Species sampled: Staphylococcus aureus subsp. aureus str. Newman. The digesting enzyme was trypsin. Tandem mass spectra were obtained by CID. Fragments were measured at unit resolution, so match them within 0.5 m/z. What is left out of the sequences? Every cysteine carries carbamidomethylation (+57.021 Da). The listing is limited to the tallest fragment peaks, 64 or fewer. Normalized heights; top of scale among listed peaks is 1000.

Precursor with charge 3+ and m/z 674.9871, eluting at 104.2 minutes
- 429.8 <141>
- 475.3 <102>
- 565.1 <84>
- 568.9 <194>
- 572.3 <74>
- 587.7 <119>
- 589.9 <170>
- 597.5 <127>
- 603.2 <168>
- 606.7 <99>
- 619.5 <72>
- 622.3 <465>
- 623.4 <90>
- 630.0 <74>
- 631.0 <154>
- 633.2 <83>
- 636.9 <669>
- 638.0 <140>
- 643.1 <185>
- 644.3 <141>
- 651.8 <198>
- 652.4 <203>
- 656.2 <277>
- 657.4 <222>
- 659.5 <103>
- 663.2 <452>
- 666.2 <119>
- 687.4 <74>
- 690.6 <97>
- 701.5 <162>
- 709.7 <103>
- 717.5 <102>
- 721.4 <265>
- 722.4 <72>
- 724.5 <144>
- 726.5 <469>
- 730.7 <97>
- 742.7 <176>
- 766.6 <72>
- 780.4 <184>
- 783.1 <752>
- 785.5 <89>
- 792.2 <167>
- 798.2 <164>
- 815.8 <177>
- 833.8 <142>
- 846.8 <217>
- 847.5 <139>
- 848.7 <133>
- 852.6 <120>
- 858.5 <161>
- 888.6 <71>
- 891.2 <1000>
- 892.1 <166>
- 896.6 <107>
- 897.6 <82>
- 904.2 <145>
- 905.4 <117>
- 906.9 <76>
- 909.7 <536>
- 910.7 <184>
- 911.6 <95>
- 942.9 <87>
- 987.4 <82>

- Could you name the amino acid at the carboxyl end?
  Residue: arginine (R).

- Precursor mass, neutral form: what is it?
  2021.939 Da, obtained as 3 × (m/z − 1.00728).

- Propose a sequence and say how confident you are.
  #1 DTNKIDAFMEHVFYHR	confident

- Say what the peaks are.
  m/z 475.3: y3
m/z 572.3: b5
m/z 622.3: y4
m/z 623.4: y4 isotope
m/z 636.9: y15^3
m/z 651.8: b11^2
m/z 687.4: b6
m/z 701.5: b12^2
m/z 721.4: y5
m/z 722.4: y5 isotope
m/z 726.5: y11^2
m/z 783.1: y12^2
m/z 858.5: y6
m/z 904.2: y14^2
m/z 987.4: y7

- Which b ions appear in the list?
  b5, b6, b11 and b12.

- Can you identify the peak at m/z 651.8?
  The signal at m/z 651.8 is annotated b11^2: the first 11 residues (DTNKIDAFMEH), charge 2+.

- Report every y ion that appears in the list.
  y3, y4, y5, y6, y7, y11, y12, y14 and y15.